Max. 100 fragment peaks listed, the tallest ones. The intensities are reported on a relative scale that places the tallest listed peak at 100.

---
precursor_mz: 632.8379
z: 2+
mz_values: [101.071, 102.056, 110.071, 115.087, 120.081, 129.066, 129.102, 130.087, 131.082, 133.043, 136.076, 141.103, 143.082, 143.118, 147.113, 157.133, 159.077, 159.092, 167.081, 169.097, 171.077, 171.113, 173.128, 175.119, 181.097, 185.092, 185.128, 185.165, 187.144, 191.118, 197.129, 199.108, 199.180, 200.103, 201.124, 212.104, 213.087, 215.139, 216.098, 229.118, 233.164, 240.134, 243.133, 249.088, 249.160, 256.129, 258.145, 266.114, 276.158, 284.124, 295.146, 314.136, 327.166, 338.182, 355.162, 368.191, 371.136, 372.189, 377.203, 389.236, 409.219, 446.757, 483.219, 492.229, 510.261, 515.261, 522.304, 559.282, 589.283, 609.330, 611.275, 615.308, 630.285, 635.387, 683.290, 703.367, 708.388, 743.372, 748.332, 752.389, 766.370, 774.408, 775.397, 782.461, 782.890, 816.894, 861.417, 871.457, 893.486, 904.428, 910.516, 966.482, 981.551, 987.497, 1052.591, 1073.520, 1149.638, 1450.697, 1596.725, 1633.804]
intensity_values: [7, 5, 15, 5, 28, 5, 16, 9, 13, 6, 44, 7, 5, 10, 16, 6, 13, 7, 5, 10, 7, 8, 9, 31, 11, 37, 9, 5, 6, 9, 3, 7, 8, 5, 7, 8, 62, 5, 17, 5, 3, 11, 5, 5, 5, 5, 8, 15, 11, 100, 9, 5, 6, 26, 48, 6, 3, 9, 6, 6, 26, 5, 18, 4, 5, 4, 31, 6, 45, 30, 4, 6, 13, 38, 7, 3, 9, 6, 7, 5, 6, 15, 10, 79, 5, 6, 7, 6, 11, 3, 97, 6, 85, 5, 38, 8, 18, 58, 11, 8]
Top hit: DPAAQFIIAYR, probability 0.99
Mass error: +0.1 ppm
Matched intensity: 62%
Backbone bonds with an ion: 10 of 10
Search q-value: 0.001
Measured neutral mass: 1263.661 Da
Order not fixed by the main ion series: none
Ion assignments: Imm-Q at 101.071, int(AA-CO) at 115.087, Imm-F at 120.081, Imm-Y at 136.076, int(PA-CO) at 141.103, int(AA) at 143.082, int(IA-CO) at 157.133, int(PA) at 169.097, y1 at 175.119, a2 at 185.092, int(IA) at 185.128, int(AQ) at 200.103, b2 at 213.087, int(PAA) at 240.134, a3 at 256.129, b3-H2O at 266.114, b3 at 284.124, a4 at 327.166, y2 at 338.182, b4 at 355.162, int(PAAQ) at 368.191, y3 at 409.219, b5 at 483.219, int(PAAQF) at 515.261, y4 at 522.304, b6 at 630.285, y5 at 635.387, b7 at 743.372, y6 at 782.461, y7-NH3 at 893.486, y7 at 910.516, y8 at 981.551, y9 at 1052.591, b10-NH3 at 1073.520, y10 at 1149.638

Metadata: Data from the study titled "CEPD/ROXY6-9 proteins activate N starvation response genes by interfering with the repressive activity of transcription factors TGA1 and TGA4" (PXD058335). In terms of species, the sample is from Arabidopsis thaliana. The sample: strain: Col-0; material: root; treatment: biotin 150 µM, 1 h; extract: streptavidin pull-down of biotinylated proteins. enzyme=trypsin. Tandem mass spectra were obtained on Q Exactive HF. Multiply charged fragments may be listed at their singly charged m/z, since the data were charge-deconvoluted.